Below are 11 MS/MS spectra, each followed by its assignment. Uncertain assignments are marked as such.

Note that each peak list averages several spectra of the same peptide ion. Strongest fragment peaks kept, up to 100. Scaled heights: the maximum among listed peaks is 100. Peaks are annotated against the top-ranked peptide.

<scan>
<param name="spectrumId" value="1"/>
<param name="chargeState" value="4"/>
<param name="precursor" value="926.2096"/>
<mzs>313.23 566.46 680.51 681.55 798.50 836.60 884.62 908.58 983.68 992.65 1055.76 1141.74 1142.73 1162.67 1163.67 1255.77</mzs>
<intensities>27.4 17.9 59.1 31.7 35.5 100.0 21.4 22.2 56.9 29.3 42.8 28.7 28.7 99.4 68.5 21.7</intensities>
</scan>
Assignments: 680.51 (b6), 681.55 (b6 iso1), 836.60 (b8), 983.68 (b9), 1141.74 (b11), 1162.67 (y10), 1163.67 (y10 iso1), 1255.77 (b12)
Peptide call: RIIPEAVGFASNQDNIPNHSQNHPVNFSSLDQR
Assignment confidence: 60%
Lower-ranked matches: something unlisted - 40%

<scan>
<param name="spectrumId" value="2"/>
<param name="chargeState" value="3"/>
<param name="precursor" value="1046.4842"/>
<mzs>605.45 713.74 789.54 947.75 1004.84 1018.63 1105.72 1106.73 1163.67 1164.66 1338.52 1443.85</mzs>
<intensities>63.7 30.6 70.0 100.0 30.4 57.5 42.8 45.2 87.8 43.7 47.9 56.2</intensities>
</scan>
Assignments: 605.45 (y5), 789.54 (y7), 947.75 (y18^2), 1018.63 (y9), 1105.72 (y10), 1338.52 (y25^2), 1443.85 (y14)
Peptide call: VESFESQNEGHGFFVSGHGSTQAIALMDR
Assignment confidence: 90%
Lower-ranked matches: none found
Calculated monoisotopic mass: 3136.4309 Da

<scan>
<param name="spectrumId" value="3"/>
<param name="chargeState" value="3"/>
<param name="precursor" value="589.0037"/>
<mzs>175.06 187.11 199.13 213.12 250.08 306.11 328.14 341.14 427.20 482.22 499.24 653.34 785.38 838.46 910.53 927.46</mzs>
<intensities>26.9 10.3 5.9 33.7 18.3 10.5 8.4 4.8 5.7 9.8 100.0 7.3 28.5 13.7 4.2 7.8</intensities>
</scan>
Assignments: 175.06 (y1), 213.12 (b2), 250.08 (y5^2), 328.14 (y3-NH3), 482.22 (y5-NH3 or b10-H2O^2), 499.24 (y5), 785.38 (y8), 838.46 (b8), 910.53 (y10-NH3), 927.46 (y10)
Peptide call: VLLDIVNAAANATPGLGR
Assignment confidence: 90%
Lower-ranked matches: none found
Calculated monoisotopic mass: 1763.9894 Da

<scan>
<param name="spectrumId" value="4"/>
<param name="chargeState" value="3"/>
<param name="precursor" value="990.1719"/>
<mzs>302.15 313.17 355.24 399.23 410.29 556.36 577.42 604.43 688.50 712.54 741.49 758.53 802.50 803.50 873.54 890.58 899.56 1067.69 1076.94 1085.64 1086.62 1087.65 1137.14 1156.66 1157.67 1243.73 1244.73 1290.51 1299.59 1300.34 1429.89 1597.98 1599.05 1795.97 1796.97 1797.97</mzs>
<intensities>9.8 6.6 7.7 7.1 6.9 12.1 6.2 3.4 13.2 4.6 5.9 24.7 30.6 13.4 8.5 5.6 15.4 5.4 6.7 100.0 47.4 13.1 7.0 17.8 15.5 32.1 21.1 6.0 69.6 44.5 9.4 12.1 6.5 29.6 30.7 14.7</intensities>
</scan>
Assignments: 355.24 (b4-NH3), 741.49 (y7-NH3), 758.53 (y7), 899.56 (a9), 1067.69 (y10-H2O), 1085.64 (y10), 1086.62 (y10 iso1), 1156.66 (y11), 1157.67 (y11 iso1), 1243.73 (y12), 1244.73 (y12 iso1), 1299.59 (y25^2), 1429.89 (y14), 1597.98 (y16), 1599.05 (y16 iso1), 1795.97 (y18), 1796.97 (y18 iso1)
Peptide call: SNVAPQTTQFVPTPASVSAPTEAPASERK
Assignment confidence: 90%
Lower-ranked matches: none found
Calculated monoisotopic mass: 2967.4938 Da

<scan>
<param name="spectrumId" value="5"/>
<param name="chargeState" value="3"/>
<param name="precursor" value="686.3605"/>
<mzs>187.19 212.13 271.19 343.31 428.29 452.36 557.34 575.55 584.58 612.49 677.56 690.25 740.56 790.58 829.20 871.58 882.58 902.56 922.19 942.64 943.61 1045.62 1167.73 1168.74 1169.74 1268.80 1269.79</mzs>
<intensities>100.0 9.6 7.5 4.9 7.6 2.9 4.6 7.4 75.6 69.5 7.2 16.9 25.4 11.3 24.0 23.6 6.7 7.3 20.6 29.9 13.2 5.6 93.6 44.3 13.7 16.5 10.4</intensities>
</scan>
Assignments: 187.19 (a2), 271.19 (y2-NH3), 575.55 (y10-H2O^2), 584.58 (y10^2), 612.49 (y5), 740.56 (y6), 829.20 (y14^2 or b14^2), 871.58 (y7), 922.19 (y15^2), 942.64 (y8), 943.61 (y8 iso1), 1167.73 (y10), 1168.74 (y10 iso1), 1268.80 (y11), 1269.79 (y11 iso1)
Peptide call: TLWEMQTPQAMKPNLLR
Assignment confidence: 99%
Lower-ranked matches: none found
Calculated monoisotopic mass: 2056.0598 Da

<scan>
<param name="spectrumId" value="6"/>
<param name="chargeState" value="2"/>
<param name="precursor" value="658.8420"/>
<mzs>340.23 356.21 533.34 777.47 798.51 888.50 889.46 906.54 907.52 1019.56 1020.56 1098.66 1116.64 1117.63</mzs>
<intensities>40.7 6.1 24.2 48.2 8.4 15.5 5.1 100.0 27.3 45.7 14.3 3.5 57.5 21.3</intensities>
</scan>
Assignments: 533.34 (y5), 777.47 (y7), 888.50 (y8-H2O), 906.54 (y8), 907.52 (y8 iso1), 1019.56 (y9), 1020.56 (y9 iso1), 1098.66 (y10-H2O), 1116.64 (y10), 1117.63 (y10 iso1)
Peptide call: TVPLEIMVDGDK
Assignment confidence: 90%
Lower-ranked matches: none found
Calculated monoisotopic mass: 1315.6694 Da

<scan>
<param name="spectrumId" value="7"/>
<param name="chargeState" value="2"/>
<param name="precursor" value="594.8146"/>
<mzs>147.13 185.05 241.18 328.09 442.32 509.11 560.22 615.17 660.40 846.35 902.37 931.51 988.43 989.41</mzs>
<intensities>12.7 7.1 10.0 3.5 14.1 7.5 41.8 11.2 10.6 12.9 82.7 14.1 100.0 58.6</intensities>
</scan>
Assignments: 147.13 (y1), 241.18 (b3-NH3), 328.09 (b4-NH3), 442.32 (b5-NH3), 560.22 (y5), 931.51 (y9), 988.43 (y10), 989.41 (y10 iso1)
Peptide call: SIGSNAVDAVQK
Assignment confidence: 90%
Lower-ranked matches: none found
Calculated monoisotopic mass: 1187.6146 Da

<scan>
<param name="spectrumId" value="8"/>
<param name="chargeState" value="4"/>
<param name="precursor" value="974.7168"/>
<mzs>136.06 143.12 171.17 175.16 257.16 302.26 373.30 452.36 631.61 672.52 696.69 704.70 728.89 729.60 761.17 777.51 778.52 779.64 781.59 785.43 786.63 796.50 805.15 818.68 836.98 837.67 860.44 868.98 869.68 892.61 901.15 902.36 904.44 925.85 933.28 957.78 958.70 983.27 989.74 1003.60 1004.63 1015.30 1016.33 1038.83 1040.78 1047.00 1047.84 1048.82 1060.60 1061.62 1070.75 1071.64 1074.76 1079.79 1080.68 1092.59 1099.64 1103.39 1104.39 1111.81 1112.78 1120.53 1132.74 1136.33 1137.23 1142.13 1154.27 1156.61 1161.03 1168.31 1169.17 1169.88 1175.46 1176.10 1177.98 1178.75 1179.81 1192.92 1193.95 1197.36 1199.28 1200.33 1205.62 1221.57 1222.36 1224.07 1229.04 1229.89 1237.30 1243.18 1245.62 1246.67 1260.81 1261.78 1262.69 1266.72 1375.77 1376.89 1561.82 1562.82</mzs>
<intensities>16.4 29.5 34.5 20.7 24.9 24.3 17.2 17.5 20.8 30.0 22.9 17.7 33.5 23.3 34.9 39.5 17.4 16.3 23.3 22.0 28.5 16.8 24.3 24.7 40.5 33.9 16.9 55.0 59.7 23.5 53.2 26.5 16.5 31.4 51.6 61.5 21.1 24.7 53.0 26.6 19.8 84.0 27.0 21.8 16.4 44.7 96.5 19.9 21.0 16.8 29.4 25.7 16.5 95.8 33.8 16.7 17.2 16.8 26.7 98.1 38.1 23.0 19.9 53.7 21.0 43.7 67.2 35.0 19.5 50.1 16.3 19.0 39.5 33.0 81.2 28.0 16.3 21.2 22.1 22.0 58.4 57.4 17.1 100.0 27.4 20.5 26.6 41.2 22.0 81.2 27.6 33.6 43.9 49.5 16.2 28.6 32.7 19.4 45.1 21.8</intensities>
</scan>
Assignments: 143.12 (a2), 171.17 (b2), 175.16 (y1), 302.26 (b3), 373.30 (b4), 672.52 (y5), 761.17 (y12^2), 777.51 (b7), 778.52 (b7 iso1), 781.59 (b14^2), 818.68 (y13^2), 868.98 (y14^2), 989.74 (y16^2), 1003.60 (b9), 1004.63 (b9 iso1), 1040.78 (y26^3), 1047.00 (y17^2), 1060.60 (b10), 1061.62 (b10 iso1), 1111.81 (y18^2), 1168.31 (y19^2), 1175.46 (y29^3), 1199.28 (y30^3), 1246.67 (b11), 1260.81 (y10), 1375.77 (b12), 1376.89 (b12 iso1), 1561.82 (b14), 1562.82 (b14 iso1)
Peptide call: VAMATFRPEGWEGEIEDLQTDIFVM[Oxidation]NVERPPM[Oxidation]R
Assignment confidence: 99%
Lower-ranked matches: none found
Calculated monoisotopic mass: 3894.8379 Da

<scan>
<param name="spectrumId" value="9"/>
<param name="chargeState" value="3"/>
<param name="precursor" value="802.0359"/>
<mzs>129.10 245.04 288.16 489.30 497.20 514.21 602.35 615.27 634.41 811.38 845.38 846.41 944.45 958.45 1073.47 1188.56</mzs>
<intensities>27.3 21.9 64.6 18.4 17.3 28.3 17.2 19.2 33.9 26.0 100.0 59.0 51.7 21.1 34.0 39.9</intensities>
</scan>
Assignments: 129.10 (a1), 245.04 (y4^2), 288.16 (y2), 497.20 (b4-NH3), 514.21 (b4), 602.35 (b15^3), 811.38 (b7), 845.38 (y7), 846.41 (y7 iso1), 944.45 (y8), 958.45 (b8), 1073.47 (y9), 1188.56 (y10)
Peptide call: RKDNPEAM[Oxidation]EEDEVDEIAEIR
Assignment confidence: 90%
Lower-ranked matches: none found
Calculated monoisotopic mass: 2403.0860 Da

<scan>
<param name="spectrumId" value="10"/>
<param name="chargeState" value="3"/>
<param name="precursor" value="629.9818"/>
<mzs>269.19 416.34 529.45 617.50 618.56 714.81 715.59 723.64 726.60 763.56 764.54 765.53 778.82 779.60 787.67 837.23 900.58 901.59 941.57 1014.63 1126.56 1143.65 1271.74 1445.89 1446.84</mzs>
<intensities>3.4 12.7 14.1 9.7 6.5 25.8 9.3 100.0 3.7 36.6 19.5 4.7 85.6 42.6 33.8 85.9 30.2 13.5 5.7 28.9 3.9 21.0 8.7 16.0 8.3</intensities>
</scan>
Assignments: 416.34 (y3), 529.45 (y4), 617.50 (b6), 714.81 (y12-H2O^2 or y12-NH3^2), 723.64 (y12^2), 763.56 (y6), 764.54 (y6 iso1), 787.67 (y13^2), 837.23 (y14^2), 900.58 (y7), 901.59 (y7 iso1), 1014.63 (y8), 1126.56 (y9-NH3), 1143.65 (y9), 1271.74 (y10), 1445.89 (y12), 1446.84 (y12 iso1)
Peptide call: SQVQSSQENHFSLLQR
Assignment confidence: 99%
Lower-ranked matches: none found
Calculated monoisotopic mass: 1886.9235 Da

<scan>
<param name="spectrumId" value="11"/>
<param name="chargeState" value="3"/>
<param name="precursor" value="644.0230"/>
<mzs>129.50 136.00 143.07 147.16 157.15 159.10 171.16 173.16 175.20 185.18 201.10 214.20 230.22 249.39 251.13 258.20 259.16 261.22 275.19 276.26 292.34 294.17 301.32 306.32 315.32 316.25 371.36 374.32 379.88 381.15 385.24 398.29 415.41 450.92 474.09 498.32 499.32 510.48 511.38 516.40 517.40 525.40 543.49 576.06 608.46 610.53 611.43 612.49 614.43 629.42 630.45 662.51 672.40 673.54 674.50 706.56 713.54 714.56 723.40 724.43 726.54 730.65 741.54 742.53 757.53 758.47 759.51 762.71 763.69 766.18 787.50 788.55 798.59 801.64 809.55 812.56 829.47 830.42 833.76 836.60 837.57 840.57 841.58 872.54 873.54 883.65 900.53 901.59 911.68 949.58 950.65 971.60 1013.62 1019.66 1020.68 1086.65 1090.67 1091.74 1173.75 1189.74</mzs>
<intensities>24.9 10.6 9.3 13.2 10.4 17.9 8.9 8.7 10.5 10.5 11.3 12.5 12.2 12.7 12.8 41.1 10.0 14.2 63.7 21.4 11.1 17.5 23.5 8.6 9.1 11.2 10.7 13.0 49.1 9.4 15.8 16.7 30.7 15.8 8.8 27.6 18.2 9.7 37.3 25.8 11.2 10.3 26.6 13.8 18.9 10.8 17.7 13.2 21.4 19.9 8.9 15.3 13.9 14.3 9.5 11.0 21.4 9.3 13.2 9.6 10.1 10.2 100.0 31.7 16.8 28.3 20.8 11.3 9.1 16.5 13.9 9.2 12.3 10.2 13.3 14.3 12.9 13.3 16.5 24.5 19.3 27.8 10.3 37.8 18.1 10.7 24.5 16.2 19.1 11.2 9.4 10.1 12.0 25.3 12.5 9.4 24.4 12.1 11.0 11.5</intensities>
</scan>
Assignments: 147.16 (y1), 261.22 (y2), 371.36 (b7^2), 374.32 (y3), 385.24 (b3), 510.48 (y8^2), 511.38 (y4), 525.40 (b5-H2O), 610.53 (y5), 713.54 (a7), 741.54 (b7), 742.53 (b7 iso1), 757.53 (y6), 840.57 (b8), 841.58 (b8 iso1), 872.54 (y7), 873.54 (y7 iso1), 911.68 (b9), 1019.66 (y8), 1020.68 (y8 iso1), 1090.67 (y9), 1091.74 (y9 iso1), 1173.75 (b11), 1189.74 (y10)
Peptide call: RLDGTVVVAFDFVHLNK
Assignment confidence: 99%
Lower-ranked matches: none found
Calculated monoisotopic mass: 1929.0472 Da

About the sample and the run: The sample was taken from Zea mays. MS2 fragmentation method: HCD. Low-resolution MS/MS; allow 0.5 m/z on fragment masses.